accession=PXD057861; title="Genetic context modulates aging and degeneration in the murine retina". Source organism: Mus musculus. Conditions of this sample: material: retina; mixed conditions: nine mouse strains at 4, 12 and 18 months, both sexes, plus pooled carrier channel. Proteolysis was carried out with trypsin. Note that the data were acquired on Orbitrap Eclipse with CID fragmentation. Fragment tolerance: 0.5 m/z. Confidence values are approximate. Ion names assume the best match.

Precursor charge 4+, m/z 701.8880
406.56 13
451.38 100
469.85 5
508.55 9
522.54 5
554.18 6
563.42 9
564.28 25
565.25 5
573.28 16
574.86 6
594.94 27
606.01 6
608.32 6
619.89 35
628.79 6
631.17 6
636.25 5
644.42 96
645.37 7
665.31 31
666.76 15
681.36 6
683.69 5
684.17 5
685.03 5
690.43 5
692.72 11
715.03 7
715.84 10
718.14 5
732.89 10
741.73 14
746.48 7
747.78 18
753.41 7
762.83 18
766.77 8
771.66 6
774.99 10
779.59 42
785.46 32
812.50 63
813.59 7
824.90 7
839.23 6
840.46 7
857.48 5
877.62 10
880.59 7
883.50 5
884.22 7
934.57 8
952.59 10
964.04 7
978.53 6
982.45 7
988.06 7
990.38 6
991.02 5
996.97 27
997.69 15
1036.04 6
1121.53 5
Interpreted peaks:
y1+	451.38
y2+	564.28
y3+	665.31
y11++	774.99
y12++	840.46
y13++	884.22
y15++	996.97
b4+	812.50
b7++	563.42
b9++	692.72
b10++	741.73
b3-H2O+	681.36
y2+ M+1	565.25
b4+ M+1	813.59
Best match: [+304.2071]-FSC[+57.0215]IPESMQPFDLLGITIK[+304.2071]
Probability correct: 90%
Other possibilities: n/a
Modifications: a TMTpro tag on the N-terminus, carbamidomethylation on C3 and a TMTpro tag on K19 | Formula: C116[13C]14H208N24[15N]4O35S2 | Cleavages seen: 9 of 18 | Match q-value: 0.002 | Protein: Multivesicular body subunit 12B (Mvb12b, Q6KAU4) | Residues: 263-281 | Neutral mass: 2803.523 Da